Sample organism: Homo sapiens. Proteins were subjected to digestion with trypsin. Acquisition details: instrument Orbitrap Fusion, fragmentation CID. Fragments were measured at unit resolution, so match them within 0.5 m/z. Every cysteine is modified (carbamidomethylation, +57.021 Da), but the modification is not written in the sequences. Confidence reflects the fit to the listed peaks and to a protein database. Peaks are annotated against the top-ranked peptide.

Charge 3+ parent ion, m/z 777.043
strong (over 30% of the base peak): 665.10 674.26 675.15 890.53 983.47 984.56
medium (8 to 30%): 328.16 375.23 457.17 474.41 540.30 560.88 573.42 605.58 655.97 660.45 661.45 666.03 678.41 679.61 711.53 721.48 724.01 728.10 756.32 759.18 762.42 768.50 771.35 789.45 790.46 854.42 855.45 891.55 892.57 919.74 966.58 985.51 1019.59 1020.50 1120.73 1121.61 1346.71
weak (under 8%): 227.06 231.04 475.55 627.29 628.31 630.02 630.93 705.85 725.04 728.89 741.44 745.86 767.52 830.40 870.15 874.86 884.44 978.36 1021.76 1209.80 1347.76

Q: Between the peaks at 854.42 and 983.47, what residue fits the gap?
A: The gap amounts to 129.05; the matching residue is glutamate (E) at residue mass 129.04.

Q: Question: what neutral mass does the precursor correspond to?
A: 2328.107 Da. Working: subtract the proton mass 1.00728 from the m/z, then multiply by 3.

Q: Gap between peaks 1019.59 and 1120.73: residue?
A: gap=101.14; residue=threonine (T); residue mass=101.05

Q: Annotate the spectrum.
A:
y3	375.23
y4	474.41
y5	573.42
y6	660.45
y7	789.45
y8	890.53
y9	1019.59
y10	1120.73
y10++	560.88
y12	1346.71
y12++	674.26
b6	627.29
b7	741.44
b8	854.42
b9	983.47
b11++	605.58
b12++	655.97
b19++	1021.76
y12-H2O++	665.10
b13-H2O++	711.53
b16-H2O++	870.15
y4 isotope	475.55
y6 isotope	661.45
b8 isotope	855.45
y8 isotope	891.55
b9 isotope	984.56
y9 isotope	1020.50
y10 isotope	1121.61
y12 isotope	1347.76

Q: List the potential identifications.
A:
1) VSSSHENLEPETETESVVSLR (99%)

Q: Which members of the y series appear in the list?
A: y3, y4, y5, y6, y7, y8, y9, y10 and y12.

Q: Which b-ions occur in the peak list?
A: b6, b7, b8, b9, b11, b12 and b19.